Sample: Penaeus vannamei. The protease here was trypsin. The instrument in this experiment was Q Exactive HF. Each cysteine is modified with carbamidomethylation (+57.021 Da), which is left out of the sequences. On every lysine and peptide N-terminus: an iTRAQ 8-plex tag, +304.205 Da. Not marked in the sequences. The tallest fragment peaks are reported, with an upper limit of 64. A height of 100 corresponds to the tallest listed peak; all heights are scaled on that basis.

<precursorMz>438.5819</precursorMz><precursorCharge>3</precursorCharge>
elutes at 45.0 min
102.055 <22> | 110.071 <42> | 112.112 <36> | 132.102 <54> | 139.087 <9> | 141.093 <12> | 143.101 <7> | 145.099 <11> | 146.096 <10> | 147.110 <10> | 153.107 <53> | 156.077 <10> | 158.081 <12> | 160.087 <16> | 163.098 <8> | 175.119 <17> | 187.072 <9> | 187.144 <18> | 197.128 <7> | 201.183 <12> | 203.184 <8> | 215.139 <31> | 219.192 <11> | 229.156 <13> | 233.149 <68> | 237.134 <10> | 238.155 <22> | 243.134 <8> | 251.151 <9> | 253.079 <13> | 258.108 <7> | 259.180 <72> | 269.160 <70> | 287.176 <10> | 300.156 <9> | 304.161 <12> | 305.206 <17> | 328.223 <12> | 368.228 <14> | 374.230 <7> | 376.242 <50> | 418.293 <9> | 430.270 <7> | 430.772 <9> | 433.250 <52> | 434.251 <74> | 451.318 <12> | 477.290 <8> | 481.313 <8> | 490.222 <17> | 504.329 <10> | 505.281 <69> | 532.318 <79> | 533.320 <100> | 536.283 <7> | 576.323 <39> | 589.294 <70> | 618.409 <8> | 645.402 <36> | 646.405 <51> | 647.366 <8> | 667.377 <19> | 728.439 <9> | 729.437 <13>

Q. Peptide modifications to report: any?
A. Nope.

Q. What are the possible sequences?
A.
1) AEAAGELVHL (0.99)

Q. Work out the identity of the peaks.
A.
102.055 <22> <Imm-E> | 110.071 <42> <Imm-H> | 112.112 <36> <?> | 132.102 <54> <y1> | 139.087 <9> <?> | 141.093 <12> <?> | 143.101 <7> <?> | 145.099 <11> <?> | 146.096 <10> <?> | 147.110 <10> <?> | 153.107 <53> <?> | 156.077 <10> <?> | 158.081 <12> <?> | 160.087 <16> <?> | 163.098 <8> <?> | 175.119 <17> <?> | 187.072 <9> <?> | 187.144 <18> <?> | 197.128 <7> <?> | 201.183 <12> <?> | 203.184 <8> <?> | 215.139 <31> <?> | 219.192 <11> <?> | 229.156 <13> <?> | 233.149 <68> <?> | 237.134 <10> <?> | 238.155 <22> <?> | 243.134 <8> <?> | 251.151 <9> <y2-H2O> | 253.079 <13> <?> | 258.108 <7> <?> | 259.180 <72> <?> | 269.160 <70> <y2> | 287.176 <10> <?> | 300.156 <9> <?> | 304.161 <12> <?> | 305.206 <17> <?> | 328.223 <12> <?> | 368.228 <14> <y3> | 374.230 <7> <?> | 376.242 <50> <?> | 418.293 <9> <?> | 430.270 <7> <?> | 430.772 <9> <?> | 433.250 <52> <?> | 434.251 <74> <?> | 451.318 <12> <?> | 477.290 <8> <?> | 481.313 <8> <y4> | 490.222 <17> <?> | 504.329 <10> <?> | 505.281 <69> <?> | 532.318 <79> <?> | 533.320 <100> <?> | 536.283 <7> <?> | 576.323 <39> <b3> | 589.294 <70> <?> | 618.409 <8> <?> | 645.402 <36> <?> | 646.405 <51> <?> | 647.366 <8> <b4> | 667.377 <19> <y6> | 728.439 <9> <?> | 729.437 <13> <?>

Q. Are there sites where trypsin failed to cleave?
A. Count: 0.

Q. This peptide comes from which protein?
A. Sphingomyelin phosphodiesterase (C7M84_010763, A0A423T323), residues 409 to 418.

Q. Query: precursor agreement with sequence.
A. The mass error is -4.2 ppm, as the calculated m/z is 438.5837.

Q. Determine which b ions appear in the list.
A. b3 and b4.